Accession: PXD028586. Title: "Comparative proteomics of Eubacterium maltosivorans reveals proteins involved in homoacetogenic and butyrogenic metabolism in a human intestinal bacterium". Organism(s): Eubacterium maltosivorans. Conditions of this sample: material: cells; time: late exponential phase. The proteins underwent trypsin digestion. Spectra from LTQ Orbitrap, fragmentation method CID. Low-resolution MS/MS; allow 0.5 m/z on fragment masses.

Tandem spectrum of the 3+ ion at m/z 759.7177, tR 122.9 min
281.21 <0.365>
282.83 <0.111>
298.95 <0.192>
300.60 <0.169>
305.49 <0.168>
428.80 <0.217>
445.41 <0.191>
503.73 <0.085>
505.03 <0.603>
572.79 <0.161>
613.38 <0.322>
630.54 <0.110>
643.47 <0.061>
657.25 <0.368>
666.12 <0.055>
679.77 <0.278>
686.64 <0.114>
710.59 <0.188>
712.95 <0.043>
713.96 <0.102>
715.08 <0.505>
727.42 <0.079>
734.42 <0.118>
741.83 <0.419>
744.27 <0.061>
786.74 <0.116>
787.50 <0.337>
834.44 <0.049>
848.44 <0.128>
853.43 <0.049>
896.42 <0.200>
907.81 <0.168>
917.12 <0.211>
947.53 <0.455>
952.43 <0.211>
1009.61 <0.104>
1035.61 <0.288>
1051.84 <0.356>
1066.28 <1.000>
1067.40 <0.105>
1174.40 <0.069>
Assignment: SGETEDVTIADLVVAM(+15.99)NAGQIK
Est. probability: 0.90
Elemental formula: C95H161N25O37S; Precursor mass error: +4.7 ppm; Matched intensity: 42%; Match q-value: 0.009; Measured neutral mass: 2276.131 Da
Fragment assignments: 1066.28 = b21^2 | 715.08 = b14^2 | 947.53 = y9 | 741.83 = b15-H2O^2 | 613.38 = y6-NH3 | 917.12 = b18^2 | 952.43 = y18^2 | 445.41 = y4 | 848.44 = y8 | 630.54 = y6 | 1009.61 = b20^2 | 666.12 = b13^2